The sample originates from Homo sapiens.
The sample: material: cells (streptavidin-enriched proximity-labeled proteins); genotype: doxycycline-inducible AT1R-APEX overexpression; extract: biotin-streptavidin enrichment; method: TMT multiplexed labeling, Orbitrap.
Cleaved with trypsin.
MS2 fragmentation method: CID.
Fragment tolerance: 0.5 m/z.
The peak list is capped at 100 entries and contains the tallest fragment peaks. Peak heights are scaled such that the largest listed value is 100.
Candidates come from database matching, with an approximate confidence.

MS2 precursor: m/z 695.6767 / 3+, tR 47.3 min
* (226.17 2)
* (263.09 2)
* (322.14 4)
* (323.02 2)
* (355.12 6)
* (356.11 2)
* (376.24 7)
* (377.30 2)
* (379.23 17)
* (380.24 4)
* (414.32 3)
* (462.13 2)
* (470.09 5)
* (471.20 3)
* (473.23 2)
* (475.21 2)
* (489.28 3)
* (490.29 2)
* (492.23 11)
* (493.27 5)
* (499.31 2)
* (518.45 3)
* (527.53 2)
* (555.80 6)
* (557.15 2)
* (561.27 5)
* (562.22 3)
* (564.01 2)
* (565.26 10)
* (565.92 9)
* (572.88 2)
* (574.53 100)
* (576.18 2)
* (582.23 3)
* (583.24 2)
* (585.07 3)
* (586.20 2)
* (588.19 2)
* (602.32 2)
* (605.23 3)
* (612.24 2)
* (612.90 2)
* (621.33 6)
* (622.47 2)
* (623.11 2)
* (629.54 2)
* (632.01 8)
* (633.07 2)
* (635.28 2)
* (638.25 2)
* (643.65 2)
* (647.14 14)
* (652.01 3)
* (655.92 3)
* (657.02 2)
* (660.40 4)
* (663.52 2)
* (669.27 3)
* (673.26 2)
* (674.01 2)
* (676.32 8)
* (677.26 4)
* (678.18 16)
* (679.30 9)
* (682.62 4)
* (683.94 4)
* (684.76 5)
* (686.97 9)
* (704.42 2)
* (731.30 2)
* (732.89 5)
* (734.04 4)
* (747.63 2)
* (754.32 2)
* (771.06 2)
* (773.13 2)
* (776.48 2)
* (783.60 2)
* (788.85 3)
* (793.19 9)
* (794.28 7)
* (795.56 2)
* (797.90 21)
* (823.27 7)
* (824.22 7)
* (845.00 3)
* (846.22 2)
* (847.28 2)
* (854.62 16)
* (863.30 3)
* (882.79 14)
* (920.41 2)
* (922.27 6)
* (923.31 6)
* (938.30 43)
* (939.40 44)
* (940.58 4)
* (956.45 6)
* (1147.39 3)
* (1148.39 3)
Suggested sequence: [+229.1629]-ALFDFDPQEDGELGFR (secure, 99%)
PTMs: a TMT 6/10/11-plex tag on the N-terminus | Formula: C92[13C]4H138N21[15N]O30 | Intensity explained: 48% | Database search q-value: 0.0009 | Source protein: Growth factor receptor-bound protein 2 (GRB2, P62993) | Protein positions: 163-178 | Organism: Homo sapiens | Observed mass: 2084.008 Da | Specificity: one end was not made by the enzyme
Fragment annotation:
  574.53 y10 2+
  938.30 b6
  379.23 y3
  678.18 y6
  647.14 b9 2+
  882.79 b14 2+
  492.23 y4
  565.26 y10-H2O 2+
  793.19 y7
  679.30 y6 13C
  676.32 b4
  823.27 b5
  922.27 y8
  621.33 y5
  561.27 b3
  493.27 y4 13C
  322.14 y2
  380.24 y3 13C
  677.26 b4 13C
  1147.39 y10
  622.47 y5 13C